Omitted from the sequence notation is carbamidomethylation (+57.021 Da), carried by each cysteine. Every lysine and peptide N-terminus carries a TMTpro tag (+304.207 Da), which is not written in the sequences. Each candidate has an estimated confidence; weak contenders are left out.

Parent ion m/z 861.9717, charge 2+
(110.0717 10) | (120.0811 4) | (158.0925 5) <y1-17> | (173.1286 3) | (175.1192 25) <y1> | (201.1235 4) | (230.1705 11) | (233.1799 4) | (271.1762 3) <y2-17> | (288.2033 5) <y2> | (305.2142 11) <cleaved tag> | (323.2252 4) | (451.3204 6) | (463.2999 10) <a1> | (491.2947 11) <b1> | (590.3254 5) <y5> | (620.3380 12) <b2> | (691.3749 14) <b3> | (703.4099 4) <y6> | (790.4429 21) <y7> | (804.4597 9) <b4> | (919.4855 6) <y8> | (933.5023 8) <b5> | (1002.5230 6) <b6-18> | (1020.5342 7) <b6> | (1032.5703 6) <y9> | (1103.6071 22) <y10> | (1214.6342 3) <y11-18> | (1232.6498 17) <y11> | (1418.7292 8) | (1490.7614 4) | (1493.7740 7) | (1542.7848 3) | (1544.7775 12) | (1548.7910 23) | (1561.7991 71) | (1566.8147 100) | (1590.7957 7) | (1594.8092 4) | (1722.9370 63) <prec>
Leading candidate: WEALESLSQSLR [confident]
Precursor mass error: +0.9 ppm | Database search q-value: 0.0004 | Neutral mass: 1721.929 Da

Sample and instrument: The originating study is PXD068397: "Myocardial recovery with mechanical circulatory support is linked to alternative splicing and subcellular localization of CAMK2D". This one is from Homo sapiens. The study seeks molecular signatures of myocardial recovery (reverse remodeling) after left ventricular assist device support in heart failure. Paired pre- and post-LVAD myocardial samples from responders and non-responders, plus non-failing control hearts, were profiled by RNA-seq and TMT proteomics and phosphoproteomics, with follow-up in rodent cardiomyocytes and engineered heart tissues. Proteins were subjected to digestion with trypsin. Spectra from Q Exactive HF-X. The software merged each recognised isotope cluster into one peak at charge 1.